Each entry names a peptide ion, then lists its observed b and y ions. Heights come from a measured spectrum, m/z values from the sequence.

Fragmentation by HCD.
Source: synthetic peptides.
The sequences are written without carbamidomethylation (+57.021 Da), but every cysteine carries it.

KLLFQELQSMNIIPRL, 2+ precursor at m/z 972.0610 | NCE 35
242.19 16 b2
288.20 4 y2
355.27 30 b3
385.26 100 y3
498.34 42 y4
502.34 21 b4
611.42 13 y5
630.40 9 b5
725.47 20 y6
759.44 11 b6
856.51 19 y7
872.52 13 b7
906.51 3 b15^2
943.54 59 y8
1000.58 6 b8
1071.60 60 y9
1087.61 2 b9
1184.68 56 y10
1313.72 40 y11
1332.70 4 b11
1441.78 28 y12
1445.78 3 b12
1588.85 11 y13

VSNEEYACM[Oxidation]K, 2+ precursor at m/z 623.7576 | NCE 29
147.11 15 y1
187.11 37 b2
294.15 13 y2
430.19 18 b4
454.18 57 y3
525.22 70 y4
530.71 16 y8^2
688.28 100 y5
817.32 66 y6
946.36 49 y7
1060.41 43 y8
1147.44 60 y9

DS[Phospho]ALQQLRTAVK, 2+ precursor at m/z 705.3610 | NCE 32
147.11 100 y1
246.18 29 y2
317.22 7 y3
354.07 11 b3
418.27 8 y4
472.29 16 y8^2
528.83 20 y9^2
564.35 17 y10^2
574.37 27 y5
647.85 55 y11^2
687.45 23 y6
815.51 52 y7
943.57 69 y8
1056.65 24 y9

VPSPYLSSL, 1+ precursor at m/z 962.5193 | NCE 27
197.13 8 b2
219.13 2 y2
284.16 5 b3
306.17 1 y3
381.21 4 b4
419.25 5 y4
544.28 29 b5
582.31 2 y5
657.36 63 b6
679.37 100 y6
744.39 26 b7
766.40 19 y7
831.42 15 b8
863.45 37 y8

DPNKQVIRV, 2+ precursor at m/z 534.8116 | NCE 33
213.09 6 b2
274.19 9 y2
327.13 3 b3
371.75 9 y6^2
387.27 14 y3
428.77 15 y7^2
455.22 3 b4
476.27 4 b8^2
477.30 100 y8^2
486.34 27 y4
583.28 3 b5
614.40 56 y5
682.35 2 b6
742.49 33 y6
856.54 19 y7